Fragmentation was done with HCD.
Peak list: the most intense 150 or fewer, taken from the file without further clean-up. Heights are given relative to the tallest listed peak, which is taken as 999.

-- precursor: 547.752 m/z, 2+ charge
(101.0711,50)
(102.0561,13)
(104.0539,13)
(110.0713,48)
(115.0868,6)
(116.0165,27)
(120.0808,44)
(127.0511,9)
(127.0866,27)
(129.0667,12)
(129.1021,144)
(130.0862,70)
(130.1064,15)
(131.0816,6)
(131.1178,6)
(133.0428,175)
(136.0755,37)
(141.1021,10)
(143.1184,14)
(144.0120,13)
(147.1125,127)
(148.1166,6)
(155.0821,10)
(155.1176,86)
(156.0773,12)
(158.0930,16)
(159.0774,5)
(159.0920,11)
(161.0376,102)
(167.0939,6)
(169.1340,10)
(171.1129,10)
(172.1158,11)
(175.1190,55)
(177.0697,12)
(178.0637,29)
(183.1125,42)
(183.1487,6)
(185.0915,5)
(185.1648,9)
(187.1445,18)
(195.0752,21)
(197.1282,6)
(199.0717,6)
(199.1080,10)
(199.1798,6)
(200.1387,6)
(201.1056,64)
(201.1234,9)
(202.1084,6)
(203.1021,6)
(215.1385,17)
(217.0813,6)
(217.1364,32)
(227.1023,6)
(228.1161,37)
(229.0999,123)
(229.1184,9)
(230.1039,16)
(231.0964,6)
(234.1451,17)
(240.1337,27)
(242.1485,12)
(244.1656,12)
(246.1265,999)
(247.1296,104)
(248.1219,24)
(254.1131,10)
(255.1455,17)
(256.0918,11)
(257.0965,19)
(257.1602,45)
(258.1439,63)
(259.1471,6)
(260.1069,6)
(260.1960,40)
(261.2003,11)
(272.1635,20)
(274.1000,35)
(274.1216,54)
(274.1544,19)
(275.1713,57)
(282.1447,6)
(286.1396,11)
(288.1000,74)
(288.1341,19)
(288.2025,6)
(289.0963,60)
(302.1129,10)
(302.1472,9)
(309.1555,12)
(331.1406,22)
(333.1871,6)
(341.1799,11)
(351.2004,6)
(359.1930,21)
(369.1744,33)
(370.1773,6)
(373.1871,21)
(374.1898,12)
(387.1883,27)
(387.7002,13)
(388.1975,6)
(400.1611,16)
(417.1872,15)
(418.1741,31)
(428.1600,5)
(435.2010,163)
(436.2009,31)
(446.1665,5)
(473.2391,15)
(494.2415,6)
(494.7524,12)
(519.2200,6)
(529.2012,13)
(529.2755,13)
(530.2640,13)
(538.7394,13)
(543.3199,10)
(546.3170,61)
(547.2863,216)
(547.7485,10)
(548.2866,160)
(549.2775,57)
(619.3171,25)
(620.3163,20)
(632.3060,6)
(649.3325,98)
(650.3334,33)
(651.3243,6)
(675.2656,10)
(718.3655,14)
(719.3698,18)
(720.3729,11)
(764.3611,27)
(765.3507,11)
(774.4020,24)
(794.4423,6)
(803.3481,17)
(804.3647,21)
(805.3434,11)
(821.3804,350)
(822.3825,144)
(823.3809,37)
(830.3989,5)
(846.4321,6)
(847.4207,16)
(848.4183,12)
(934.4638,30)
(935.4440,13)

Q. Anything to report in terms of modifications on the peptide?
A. Yes, record carbamidomethylation on C1 and carbamidomethylation on C7.

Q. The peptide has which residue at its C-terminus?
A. Lysine (K)

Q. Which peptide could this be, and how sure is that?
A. C[Carbamidomethyl]IGDTLC[Carbamidomethyl]QK, high, 99%

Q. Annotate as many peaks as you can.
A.
* 101.0711 = imm(Q)
* 129.1021 = y1-H2O
* 130.0862 = y1-NH3
* 130.1064 = y1-H2O isotope
* 133.0428 = a1
* 143.1184 = IG-CO internal
* 147.1125 = y1
* 148.1166 = y1 isotope
* 171.1129 = IG internal
* 187.1445 = TL-CO internal
* 197.1282 = TL-H2O internal
* 199.0717 = DT-H2O internal
* 215.1385 = TL internal
* 217.0813 = DT internal
* 246.1265 = a2
* 247.1296 = a2 isotope
* 257.1602 = y2-H2O
* 258.1439 = y2-NH3
* 259.1471 = y2-NH3 isotope
* 274.1216 = b2
* 275.1713 = y2
* 286.1396 = IGD internal
* 289.0963 = C[Carbamidomethyl]Q internal
* 331.1406 = b3
* 387.1883 = IGDT internal
* 417.1872 = y3-H2O
* 418.1741 = y3-NH3
* 428.1600 = b4-H2O
* 435.2010 = y3
* 436.2009 = y3 isotope
* 446.1665 = b4
* 529.2012 = b5-H2O
* 547.7485 = prec^2+
* 632.3060 = y5-NH3
* 649.3325 = y5
* 650.3334 = y5 isotope
* 764.3611 = y6
* 821.3804 = y7
* 822.3825 = y7 isotope
* 823.3809 = y7 2nd isotope
* 934.4638 = y8

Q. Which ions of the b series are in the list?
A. b2, b3 and b4.